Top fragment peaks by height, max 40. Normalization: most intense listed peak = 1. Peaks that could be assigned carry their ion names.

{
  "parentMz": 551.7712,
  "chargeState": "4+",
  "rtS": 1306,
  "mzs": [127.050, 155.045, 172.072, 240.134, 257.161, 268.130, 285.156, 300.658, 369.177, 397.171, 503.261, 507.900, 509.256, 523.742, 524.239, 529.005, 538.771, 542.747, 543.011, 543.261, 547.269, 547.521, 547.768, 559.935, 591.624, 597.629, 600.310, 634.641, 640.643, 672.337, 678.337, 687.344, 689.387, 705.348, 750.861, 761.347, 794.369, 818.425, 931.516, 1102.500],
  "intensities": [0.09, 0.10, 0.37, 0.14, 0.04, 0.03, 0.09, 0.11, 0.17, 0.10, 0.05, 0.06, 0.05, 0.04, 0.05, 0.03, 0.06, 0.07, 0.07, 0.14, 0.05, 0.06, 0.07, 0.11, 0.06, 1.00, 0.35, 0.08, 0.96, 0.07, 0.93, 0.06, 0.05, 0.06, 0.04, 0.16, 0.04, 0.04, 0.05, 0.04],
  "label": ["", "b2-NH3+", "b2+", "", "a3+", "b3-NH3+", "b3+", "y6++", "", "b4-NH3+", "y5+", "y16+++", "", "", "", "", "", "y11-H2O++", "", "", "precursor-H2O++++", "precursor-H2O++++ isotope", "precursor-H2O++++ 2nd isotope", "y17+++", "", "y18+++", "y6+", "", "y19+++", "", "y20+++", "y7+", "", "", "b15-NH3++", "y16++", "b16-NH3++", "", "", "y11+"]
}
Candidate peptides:
* GNLELRPGGAHPGTC(+57.02)SPSRPGS	probable
Formula: C90H146N32O31S | Monoisotopic mass: 2203.0552 Da | Precursor error: +0.2 ppm | Share of listed intensity explained: 80% | Order not shown by the fragments: G1-N2, P7-H11, P12-C15, S18-S22

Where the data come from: Experimental condition: run type: standard. Peptides were fragmented with HCD. These are synthetic peptides, not a digest.